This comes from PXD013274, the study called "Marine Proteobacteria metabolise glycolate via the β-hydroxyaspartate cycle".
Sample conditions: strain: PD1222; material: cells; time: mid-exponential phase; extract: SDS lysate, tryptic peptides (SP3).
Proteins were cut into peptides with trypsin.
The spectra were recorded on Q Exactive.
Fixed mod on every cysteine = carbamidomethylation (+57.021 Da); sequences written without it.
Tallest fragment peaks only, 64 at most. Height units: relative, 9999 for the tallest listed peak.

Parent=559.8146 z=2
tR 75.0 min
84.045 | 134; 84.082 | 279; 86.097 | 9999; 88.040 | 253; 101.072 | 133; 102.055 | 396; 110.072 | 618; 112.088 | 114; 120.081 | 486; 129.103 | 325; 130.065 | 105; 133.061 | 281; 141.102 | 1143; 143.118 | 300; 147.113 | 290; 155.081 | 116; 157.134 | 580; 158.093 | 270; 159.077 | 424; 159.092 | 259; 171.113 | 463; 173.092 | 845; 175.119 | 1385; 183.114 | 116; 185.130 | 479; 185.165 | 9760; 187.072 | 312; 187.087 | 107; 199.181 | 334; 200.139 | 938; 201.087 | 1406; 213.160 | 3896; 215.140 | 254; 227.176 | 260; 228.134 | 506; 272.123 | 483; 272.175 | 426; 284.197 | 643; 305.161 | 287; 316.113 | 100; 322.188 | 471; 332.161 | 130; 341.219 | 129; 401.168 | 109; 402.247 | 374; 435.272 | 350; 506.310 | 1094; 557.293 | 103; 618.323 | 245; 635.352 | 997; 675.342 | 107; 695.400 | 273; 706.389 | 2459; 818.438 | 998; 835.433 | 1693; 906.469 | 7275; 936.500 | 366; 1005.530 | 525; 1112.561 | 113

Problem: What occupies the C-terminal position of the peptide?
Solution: Arginine, written R.

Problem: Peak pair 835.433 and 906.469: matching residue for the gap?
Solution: The match is alanine (A): gap 71.036, residue mass 71.037.

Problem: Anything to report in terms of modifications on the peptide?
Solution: No, none to report.

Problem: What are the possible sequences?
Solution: LVAEAEALFR
Reliability: 99%
Next best: none

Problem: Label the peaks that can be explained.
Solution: 84.05 (imm(E-H2O)) | 86.10 (imm(L/I)) | 102.06 (imm(E)) | 112.09 (imm(R-NH3)) | 120.08 (imm(F)) | 143.12 (VA-CO internal) | 157.13 (AL-CO internal) | 158.09 (y1-NH3) | 171.11 (VA internal) | 173.09 (AE-CO internal) | 175.12 (y1) | 185.13 (AL internal) | 185.17 (a2) | 201.09 (AE internal) | 213.16 (b2) | 272.12 (AEA internal) | 284.20 (b3) | 305.16 (y2-NH3) | 322.19 (y2) | 401.17 (AEAE internal) | 435.27 (y3) | 506.31 (y4) | 618.32 (y5-NH3) | 635.35 (y5) | 706.39 (y6) | 835.43 (y7) | 906.47 (y8) | 1005.53 (y9)